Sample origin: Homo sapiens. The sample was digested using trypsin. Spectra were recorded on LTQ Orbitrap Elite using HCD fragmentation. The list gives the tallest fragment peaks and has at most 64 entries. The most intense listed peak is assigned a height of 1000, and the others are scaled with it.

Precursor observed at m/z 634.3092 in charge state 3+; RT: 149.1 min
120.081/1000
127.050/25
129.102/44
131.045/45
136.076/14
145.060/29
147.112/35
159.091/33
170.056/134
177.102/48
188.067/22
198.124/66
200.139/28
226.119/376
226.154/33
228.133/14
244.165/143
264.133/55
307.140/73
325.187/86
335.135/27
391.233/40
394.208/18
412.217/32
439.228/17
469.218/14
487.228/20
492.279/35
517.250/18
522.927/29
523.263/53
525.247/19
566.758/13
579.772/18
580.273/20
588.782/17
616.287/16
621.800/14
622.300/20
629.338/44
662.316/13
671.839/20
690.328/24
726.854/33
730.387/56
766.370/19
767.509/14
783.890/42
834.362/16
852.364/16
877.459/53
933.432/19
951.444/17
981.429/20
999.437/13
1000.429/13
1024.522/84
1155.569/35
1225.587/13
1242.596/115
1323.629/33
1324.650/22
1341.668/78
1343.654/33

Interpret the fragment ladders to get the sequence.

The precursor sits at m/z 634.3092 with charge 3+, so the neutral mass is 1899.906 Da.

y ladder (C-terminus first), start = water + proton (19.018):
y1 147.112: +128.094 = K
y2 244.165: +97.053 = P
y3 391.233: +147.068 = F
y4 492.279: +101.046 = T
y5 629.338: +137.059 = H
y6 730.387: +101.049 = T
y7 877.459: +147.072 = F
y8 1024.522: +147.063 = F
y9 1155.569: +131.047 = M
y10 1242.596: +87.027 = S
y11 1341.668: +99.072 = V
From the last y ion up to MH+: 559.25 = an open gap

The b ladder begins at 1.007 (a proton) and is read from the N-terminus:
b1 131.045: +130.038 = S with the terminal +43.01
b2 188.067: +57.022 = G
b3 335.135: +147.068 = F

From b 335.135, y 1341.668 and the neutral mass: 225.12 = possibly P + Q

Together the steps give (+43.01)-SGF[225.12 Da]VSMFFTHTFPK, with each open stretch written as its mass.

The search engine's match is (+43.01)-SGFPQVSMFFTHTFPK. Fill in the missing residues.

Gap 225.12 -> PQ (225.111)
Total: 1899.898 Da calculated, 1899.906 Da from the precursor.

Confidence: 85%
What each peak is:
147.112 y1
244.165 y2
391.233 y3
492.279 y4
629.338 y5
730.387 y6
877.459 y7
439.228 y7(2+)
1024.522 y8
1155.569 y9
1242.596 y10
621.800 y10(2+)
1341.668 y11
783.890 y13(2+)
522.927 y13(3+)
131.045 b1
188.067 b2
335.135 b3
129.102 y1-H2O
226.154 y2-H2O
1324.650 y11-NH3
726.854 y12-NH3(2+)
170.056 b2-H2O
307.140 a3
198.124 int(PQ-CO)
200.139 int(QV-CO)
226.119 int(PQ)
228.133 int(QV)
325.187 int(PQV)
412.217 int(PQVS)
487.228 int(FTHT)
690.328 int(PQVSMF)
120.081 imm. F
523.263 y13(3+) iso1
622.300 y10(2+) iso1